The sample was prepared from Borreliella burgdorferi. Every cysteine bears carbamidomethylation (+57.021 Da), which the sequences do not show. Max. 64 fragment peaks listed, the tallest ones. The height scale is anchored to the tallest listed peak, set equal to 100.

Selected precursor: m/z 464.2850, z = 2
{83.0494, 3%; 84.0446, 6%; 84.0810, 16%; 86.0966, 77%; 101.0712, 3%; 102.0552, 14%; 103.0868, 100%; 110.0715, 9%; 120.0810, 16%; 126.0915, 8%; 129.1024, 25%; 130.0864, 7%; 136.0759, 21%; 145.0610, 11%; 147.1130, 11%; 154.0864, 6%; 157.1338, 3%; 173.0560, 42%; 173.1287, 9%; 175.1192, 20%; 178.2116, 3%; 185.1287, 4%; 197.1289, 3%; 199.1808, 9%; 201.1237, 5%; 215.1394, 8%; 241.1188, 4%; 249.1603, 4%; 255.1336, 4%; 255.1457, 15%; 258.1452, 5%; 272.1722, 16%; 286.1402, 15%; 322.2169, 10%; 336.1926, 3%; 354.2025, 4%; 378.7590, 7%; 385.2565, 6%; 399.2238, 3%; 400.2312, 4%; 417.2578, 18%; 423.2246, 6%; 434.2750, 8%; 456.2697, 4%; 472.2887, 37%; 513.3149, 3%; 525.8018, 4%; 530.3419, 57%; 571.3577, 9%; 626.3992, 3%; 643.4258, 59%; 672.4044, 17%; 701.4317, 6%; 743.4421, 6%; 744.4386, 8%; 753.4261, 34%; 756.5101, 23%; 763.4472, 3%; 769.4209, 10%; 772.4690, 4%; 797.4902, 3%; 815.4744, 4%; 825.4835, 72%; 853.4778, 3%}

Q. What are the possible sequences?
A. (ac)-ELIINRK
Match probability: 0.99
Other candidates: none close

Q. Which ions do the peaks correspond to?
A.
* 84.0446 = E-18 immonium
* 84.0810 = K-17 immonium
* 86.0966 = L/I immonium
* 102.0552 = E immonium
* 129.1024 = y(1)-18
* 130.0864 = y(1)-17
* 147.1130 = y(1)
* 322.2169 = y(5)^2
* 378.7590 = y(6)^2
* 400.2312 = y(3)-17
* 417.2578 = y(3)
* 513.3149 = y(4)-17
* 530.3419 = y(4)
* 626.3992 = y(5)-17
* 643.4258 = y(5)
* 756.5101 = y(6)
* 763.4472 = b(6)-18

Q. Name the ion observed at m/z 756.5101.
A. m/z: 756.5101 | Ion: y(6) | Description: the last 6 residues (LIINRK), charge 1+

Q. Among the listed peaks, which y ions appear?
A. y1, y3, y4, y5 and y6.

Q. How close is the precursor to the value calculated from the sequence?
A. The deviation from the calculated m/z of 464.2847 is +0.6 ppm.